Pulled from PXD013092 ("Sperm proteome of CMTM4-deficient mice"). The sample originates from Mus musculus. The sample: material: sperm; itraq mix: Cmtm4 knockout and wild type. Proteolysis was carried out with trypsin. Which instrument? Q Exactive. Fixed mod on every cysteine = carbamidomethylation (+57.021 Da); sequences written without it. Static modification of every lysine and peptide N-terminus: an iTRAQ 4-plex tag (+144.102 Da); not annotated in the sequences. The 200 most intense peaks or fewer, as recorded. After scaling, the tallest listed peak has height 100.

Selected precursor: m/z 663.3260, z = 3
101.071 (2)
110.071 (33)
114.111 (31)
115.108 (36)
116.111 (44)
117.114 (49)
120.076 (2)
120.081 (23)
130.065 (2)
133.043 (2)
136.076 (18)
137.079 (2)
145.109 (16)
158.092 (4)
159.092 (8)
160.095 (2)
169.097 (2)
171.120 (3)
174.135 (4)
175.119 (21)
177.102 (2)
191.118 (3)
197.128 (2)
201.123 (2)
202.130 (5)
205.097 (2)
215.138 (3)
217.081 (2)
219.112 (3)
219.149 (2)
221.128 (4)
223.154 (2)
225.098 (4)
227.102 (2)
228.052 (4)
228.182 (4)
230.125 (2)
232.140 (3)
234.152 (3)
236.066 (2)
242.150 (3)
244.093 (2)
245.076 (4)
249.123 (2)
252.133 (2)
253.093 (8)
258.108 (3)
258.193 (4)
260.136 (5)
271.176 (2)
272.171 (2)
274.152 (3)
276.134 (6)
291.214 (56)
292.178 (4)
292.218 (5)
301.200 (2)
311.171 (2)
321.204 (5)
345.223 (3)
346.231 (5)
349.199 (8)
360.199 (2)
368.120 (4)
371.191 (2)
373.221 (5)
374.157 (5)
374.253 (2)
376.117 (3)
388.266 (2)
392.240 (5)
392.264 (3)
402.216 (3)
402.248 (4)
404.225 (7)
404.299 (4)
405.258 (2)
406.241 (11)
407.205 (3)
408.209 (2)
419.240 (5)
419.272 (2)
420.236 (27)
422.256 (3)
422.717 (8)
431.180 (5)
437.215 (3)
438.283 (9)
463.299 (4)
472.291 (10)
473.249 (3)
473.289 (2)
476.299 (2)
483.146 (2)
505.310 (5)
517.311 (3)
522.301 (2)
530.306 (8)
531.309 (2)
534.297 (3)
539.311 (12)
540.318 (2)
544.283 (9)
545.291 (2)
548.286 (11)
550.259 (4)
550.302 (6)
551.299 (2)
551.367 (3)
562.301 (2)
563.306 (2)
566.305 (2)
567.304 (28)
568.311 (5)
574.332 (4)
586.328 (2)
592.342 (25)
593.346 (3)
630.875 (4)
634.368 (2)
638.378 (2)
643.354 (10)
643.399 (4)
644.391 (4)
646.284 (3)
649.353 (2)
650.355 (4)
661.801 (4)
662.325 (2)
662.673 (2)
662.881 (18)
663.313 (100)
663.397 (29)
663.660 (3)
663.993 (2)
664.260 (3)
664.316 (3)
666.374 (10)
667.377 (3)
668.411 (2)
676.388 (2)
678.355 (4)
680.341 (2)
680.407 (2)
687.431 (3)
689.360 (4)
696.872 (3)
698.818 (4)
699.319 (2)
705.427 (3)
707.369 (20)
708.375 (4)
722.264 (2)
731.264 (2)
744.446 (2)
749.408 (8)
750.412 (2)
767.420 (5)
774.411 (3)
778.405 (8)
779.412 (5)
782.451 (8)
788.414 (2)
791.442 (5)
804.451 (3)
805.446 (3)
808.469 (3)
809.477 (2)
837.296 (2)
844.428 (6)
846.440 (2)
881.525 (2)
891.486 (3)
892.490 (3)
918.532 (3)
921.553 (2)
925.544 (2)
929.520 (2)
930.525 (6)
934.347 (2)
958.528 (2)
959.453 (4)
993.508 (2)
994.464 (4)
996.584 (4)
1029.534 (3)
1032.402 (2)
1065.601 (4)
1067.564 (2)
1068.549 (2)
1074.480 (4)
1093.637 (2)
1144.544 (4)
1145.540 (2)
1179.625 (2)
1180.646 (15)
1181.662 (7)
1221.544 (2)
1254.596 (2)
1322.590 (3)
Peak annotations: {"110.071": "imm. H", "114.111": "reporter ion", "115.108": "reporter ion", "116.111": "reporter ion", "117.114": "reporter ion", "120.081": "imm. F", "145.109": "whole tag", "174.135": "a1", "191.118": "FA-28 internal", "201.123": "VT internal", "202.130": "b1", "219.112": "FA internal", "221.128": "TF-28 internal", "225.098": "DH-28 internal", "249.123": "TF internal", "253.093": "DH internal", "291.214": "y1", "292.218": "y1 isotope", "321.204": "a2", "349.199": "b2", "368.120": "DDH internal", "392.240": "a3", "406.241": "y2", "420.236": "b3", "422.717": "y6(2+)", "483.146": "DDHD internal", "505.310": "y3", "539.311": "a4", "540.318": "a4 isotope", "567.304": "b4", "568.311": "b4 isotope", "574.332": "y4-18", "592.342": "y4", "593.346": "y4 isotope", "638.378": "a5", "666.374": "b5", "667.377": "b5 isotope", "689.360": "y5-18", "698.818": "b11(2+)", "699.319": "b11(2+) isotope", "707.369": "y5", "708.375": "y5 isotope", "749.408": "b6-18", "750.412": "b6-18 isotope", "767.420": "b6", "844.428": "y6", "959.453": "y7", "1074.480": "y8", "1144.544": "b9", "1145.540": "b9 isotope", "1221.544": "y9", "1322.590": "y10"}
Peptide candidates: {"GFAFVTFDDHDSVDK": "99%"}
Chemical formula: C85[13C]6H130N20[15N]2O28 | Calculated monoisotopic mass: 1986.9567 Da | Error: -0.3 ppm | Explained intensity: 46% | Bond coverage: 14 of 14 | Neutral mass: 1986.956 Da